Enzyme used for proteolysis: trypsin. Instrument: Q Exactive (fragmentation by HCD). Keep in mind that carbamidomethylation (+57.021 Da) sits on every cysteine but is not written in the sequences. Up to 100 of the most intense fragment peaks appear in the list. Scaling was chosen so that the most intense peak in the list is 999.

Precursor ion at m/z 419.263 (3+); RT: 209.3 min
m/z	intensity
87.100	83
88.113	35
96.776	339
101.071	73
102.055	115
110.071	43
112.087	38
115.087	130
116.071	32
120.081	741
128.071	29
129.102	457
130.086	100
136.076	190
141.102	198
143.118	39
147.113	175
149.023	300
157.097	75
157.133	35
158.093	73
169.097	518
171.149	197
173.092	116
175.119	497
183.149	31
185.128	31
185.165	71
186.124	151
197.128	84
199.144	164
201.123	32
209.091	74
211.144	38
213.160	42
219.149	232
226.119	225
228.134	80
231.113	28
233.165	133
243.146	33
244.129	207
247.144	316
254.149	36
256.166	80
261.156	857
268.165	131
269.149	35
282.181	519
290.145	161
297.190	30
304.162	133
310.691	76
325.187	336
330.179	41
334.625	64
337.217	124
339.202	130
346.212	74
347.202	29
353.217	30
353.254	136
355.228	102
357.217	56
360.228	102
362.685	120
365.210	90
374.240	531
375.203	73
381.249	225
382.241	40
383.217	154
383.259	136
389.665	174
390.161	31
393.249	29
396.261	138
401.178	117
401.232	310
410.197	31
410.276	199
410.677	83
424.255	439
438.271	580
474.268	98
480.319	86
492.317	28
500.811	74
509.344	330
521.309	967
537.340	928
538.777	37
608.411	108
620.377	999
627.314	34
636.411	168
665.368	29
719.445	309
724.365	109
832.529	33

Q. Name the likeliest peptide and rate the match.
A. VGVPALVVFLNK (confidence 99%)

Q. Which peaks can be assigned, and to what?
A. [(120.08, "imm(F)"), (129.10, "a2"), (130.09, "y1-NH3"), (141.10, "internal PA-CO"), (147.11, "y1"), (157.10, "b2"), (157.13, "internal AL-CO"), (169.10, "internal PA"), (171.15, "internal VV-CO"), (185.13, "internal AL"), (185.17, "internal LV-CO"), (197.13, "internal VP"), (199.14, "internal VV"), (213.16, "internal LV"), (219.15, "internal VF-CO"), (228.13, "internal LN"), (243.15, "y2-H2O"), (244.13, "y2-NH3"), (247.14, "internal VF"), (254.15, "internal GVP"), (256.17, "b3"), (261.16, "y2"), (268.17, "internal VPA"), (282.18, "internal PAL"), (310.69, "y5++"), (325.19, "internal GVPA"), (346.21, "internal VVF"), (353.22, "b4"), (357.22, "y3-NH3"), (360.23, "y6++"), (374.24, "y3"), (375.20, "internal FLN"), (381.25, "internal VPAL"), (396.26, "a5"), (424.26, "b5"), (474.27, "internal VFLN"), (480.32, "internal PALVV"), (500.81, "y9++"), (509.34, "a6"), (521.31, "y4"), (537.34, "b6"), (608.41, "a7"), (620.38, "y5"), (636.41, "b7"), (719.45, "y6"), (832.53, "y7")]

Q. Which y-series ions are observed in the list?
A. y1, y2, y3, y4, y5, y6, y7 and y9.

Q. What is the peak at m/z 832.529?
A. The peak at m/z 832.529 is the ion y7, which here means the last 7 residues (LVVFLNK), charge 1+.

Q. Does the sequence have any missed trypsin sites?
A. The peptide contains none.

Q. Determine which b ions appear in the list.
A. b2, b3, b4, b5, b6 and b7.